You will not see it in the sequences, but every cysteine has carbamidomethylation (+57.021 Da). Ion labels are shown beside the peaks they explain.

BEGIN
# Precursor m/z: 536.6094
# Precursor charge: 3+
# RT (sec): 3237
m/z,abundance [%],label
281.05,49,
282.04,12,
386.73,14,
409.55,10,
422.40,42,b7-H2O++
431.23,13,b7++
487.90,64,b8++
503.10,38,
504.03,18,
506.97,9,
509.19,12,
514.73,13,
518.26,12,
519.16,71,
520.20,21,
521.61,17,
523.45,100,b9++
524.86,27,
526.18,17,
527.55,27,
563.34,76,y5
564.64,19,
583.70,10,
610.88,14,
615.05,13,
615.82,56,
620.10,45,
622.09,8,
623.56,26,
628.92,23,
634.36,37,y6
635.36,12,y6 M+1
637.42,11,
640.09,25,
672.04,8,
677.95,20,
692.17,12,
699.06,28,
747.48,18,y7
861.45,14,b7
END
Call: [Carbamyl]-M[Oxidation]QKEITALAPSTMK [30%]; M[Oxidation]QK[Carbamyl]EITALAPSTMK [5%]; other [65%]
The site of the modification is ambiguous.
Measured neutral mass: 1606.806 Da

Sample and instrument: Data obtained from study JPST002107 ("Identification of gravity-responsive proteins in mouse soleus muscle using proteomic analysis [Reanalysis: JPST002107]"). Source species: Mus musculus. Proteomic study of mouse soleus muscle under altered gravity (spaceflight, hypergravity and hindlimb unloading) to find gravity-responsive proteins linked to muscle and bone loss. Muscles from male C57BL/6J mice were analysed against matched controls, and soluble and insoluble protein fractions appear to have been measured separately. Sample conditions: strain: C57BL/6J; material: soleus muscle; treatment: hypergravity. Proteolysis was carried out with trypsin. The mass spectrometer was LTQ Orbitrap Elite. Low-resolution MS/MS; allow 0.5 m/z on fragment masses.